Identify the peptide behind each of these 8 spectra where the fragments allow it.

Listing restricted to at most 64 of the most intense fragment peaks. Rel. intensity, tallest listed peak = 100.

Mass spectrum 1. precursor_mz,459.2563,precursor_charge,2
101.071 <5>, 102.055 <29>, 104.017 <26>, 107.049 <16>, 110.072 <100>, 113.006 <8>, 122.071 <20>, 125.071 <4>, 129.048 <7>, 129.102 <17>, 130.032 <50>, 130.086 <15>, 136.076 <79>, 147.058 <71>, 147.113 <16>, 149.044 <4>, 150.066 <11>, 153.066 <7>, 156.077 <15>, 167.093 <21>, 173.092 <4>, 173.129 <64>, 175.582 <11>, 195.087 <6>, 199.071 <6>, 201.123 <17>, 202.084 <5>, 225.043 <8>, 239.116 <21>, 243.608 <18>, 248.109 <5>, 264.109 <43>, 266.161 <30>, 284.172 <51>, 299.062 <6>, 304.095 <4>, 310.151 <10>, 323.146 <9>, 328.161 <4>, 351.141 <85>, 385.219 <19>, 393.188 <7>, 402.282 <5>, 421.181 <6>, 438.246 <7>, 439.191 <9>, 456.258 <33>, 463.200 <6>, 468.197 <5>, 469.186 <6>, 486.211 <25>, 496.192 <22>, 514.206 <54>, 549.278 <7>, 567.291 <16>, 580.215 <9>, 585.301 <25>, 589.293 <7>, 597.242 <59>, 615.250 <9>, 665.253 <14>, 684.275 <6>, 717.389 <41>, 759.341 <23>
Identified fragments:
173.129	a(2)
717.389	y(6)
102.055	imm(E)
201.123	b(2)
129.102	y(1)-H2O
147.113	y(1)
130.086	y(1)-NH3
402.282	y(3)
Rank 1: TVADEVRK
Reliability: 0.90
Other candidates: none
PTMs: none

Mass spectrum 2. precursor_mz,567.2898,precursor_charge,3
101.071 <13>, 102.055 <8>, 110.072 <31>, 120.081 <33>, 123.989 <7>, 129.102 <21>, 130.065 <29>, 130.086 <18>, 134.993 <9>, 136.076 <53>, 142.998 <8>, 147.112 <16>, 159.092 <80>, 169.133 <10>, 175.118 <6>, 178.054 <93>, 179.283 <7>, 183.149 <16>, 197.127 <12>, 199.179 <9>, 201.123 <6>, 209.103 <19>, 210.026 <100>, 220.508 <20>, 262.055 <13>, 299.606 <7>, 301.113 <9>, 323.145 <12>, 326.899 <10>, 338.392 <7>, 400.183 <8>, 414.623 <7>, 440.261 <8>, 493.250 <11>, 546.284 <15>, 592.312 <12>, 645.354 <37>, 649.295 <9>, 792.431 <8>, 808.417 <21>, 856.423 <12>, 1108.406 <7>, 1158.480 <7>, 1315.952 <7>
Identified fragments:
159.092	imm(W)
136.076	imm(Y)
645.354	y(6)
110.072	imm(H)
129.102	y(1)-H2O
808.417	y(7)
209.103	b(2)
130.086	y(1)-NH3
147.112	y(1)
546.284	y(5)
592.312	b(6)
323.145	b(3)
493.250	b(5)
301.113	internal NDA
400.183	internal VNDA
Rank 1: AHNLGVNWYVNDAVK
Reliability: 0.99
Other candidates: none
PTMs: none

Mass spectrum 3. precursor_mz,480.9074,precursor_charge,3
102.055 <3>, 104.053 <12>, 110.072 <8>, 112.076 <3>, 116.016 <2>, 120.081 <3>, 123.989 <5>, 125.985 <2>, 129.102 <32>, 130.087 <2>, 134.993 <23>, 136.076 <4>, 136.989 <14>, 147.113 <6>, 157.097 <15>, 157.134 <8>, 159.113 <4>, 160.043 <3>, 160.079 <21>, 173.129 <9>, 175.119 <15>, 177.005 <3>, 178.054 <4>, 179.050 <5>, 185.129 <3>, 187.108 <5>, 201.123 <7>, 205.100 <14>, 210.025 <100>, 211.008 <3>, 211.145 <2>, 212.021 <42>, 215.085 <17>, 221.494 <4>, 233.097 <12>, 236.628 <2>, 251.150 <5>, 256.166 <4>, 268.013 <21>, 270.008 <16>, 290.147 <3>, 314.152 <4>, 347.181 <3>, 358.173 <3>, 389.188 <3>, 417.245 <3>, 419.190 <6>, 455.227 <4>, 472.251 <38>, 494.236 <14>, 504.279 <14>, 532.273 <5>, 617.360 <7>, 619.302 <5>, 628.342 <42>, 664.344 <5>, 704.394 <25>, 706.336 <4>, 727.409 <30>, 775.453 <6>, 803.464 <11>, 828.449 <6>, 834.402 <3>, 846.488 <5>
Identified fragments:
175.119	y(1)
494.236	b(4)
110.072	imm(H)
419.190	y(3)
664.344	b(6)
532.273	y(4)
619.302	y(5)
251.150	b(2)
706.336	y(6)
455.227	b(9)^2
834.402	y(8)
290.147	y(2)
347.181	b(3)-H2O
389.188	y(7)^2
102.055	imm(E)
Rank 1: HLNEIGASSIEDR
Reliability: 0.90
Other candidates: none
PTMs: none

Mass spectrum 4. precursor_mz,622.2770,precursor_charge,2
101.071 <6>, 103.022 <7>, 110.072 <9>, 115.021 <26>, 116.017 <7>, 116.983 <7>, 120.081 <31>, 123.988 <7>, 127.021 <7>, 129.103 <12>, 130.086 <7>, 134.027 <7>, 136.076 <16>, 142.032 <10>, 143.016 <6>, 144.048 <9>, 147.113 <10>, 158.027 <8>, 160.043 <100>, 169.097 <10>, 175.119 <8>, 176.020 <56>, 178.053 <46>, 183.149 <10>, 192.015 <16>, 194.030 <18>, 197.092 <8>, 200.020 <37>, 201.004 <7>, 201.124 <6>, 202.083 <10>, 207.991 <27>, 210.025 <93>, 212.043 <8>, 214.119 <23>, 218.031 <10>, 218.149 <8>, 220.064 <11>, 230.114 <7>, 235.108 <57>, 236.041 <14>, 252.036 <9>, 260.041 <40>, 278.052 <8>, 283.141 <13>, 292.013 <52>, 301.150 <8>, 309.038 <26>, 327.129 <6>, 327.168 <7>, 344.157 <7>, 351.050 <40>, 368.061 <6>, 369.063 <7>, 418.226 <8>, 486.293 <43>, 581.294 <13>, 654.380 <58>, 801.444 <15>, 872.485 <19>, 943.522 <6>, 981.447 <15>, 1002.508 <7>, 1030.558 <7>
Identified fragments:
235.108	a(2)
120.081	imm(F)
136.076	imm(Y)
981.447	y(9)
581.294	y(5)
129.103	y(1)-H2O
147.113	y(1)
418.226	y(4)
218.149	y(2)
130.086	y(1)-NH3
201.124	y(2)-NH3
Rank 1: DFDDAVYAEAK
Reliability: 0.90
Other candidates: none
PTMs: none

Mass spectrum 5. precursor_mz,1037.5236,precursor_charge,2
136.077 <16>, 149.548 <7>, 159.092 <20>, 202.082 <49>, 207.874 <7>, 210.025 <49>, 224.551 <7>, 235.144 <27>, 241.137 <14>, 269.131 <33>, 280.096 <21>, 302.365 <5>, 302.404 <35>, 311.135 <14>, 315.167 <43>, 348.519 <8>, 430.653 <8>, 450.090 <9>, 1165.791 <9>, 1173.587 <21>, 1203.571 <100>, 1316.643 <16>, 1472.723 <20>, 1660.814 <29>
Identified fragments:
1203.571	y(10)
202.082	b(2)
315.167	b(3)
1660.814	y(15)
1472.723	y(13)
1316.643	y(11)
Rank 1: SNLVGMGVLPLQFENGQDR
Reliability: 0.90
Other candidates: none
PTMs: none

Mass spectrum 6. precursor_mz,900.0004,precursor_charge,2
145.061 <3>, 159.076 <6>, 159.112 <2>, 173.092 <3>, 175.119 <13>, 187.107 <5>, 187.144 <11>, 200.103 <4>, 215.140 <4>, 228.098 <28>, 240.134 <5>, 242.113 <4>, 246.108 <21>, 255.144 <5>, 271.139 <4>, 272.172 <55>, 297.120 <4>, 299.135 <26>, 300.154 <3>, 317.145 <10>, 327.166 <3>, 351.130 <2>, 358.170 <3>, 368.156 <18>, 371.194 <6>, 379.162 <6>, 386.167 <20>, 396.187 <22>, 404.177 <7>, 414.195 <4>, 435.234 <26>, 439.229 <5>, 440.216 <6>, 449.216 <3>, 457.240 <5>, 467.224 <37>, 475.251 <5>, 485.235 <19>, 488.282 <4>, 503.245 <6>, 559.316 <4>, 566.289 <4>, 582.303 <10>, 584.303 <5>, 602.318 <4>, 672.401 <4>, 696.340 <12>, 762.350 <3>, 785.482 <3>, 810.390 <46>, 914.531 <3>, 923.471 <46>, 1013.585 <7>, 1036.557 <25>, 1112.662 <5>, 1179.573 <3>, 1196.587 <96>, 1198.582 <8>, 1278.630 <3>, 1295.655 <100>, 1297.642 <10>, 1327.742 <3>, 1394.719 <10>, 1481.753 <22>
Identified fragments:
187.144	a(2)
1013.585	y(10)
1112.662	y(11)
559.316	y(6)
488.282	y(5)
672.401	y(7)
215.140	b(2)
1327.742	y(13)
914.531	y(9)
785.482	y(8)
Rank 1: TLGEASQVVELLAGNGLK
Reliability: 0.90
Other candidates: none
PTMs: none

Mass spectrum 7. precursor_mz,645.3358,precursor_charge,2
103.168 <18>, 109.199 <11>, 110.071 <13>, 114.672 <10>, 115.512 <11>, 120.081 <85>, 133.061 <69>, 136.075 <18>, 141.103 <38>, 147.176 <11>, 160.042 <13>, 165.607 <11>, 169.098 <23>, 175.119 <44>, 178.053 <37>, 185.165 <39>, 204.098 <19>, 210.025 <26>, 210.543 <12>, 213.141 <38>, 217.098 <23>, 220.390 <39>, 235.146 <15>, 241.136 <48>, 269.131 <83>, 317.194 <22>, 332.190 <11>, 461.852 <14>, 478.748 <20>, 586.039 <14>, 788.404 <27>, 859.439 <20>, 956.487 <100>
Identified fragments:
956.487	y(9)
120.081	imm(F)
175.119	y(1)
788.404	y(7)
217.098	b(2)-H2O
317.194	y(3)
478.748	y(9)^2
859.439	y(8)
Rank 1: FSVPAGWLDAAR
Reliability: 0.90
Other candidates: none
PTMs: none

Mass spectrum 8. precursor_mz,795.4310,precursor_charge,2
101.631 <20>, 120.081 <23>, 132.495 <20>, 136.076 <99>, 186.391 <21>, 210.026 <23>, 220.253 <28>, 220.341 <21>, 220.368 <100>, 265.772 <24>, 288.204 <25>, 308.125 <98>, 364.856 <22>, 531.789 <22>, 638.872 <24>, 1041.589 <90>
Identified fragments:
136.076	imm(Y)
308.125	b(3)
1041.589	y(9)
288.204	y(2)
Rank 1: SGYLQPLEVSLDLR
Reliability: 0.60
Other candidates: none

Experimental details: Protein digestion was performed with trypsin. Mass spectrometer: Orbitrap Fusion. Fragment m/z values are singly charged equivalents where a charge could be assigned, and as recorded otherwise.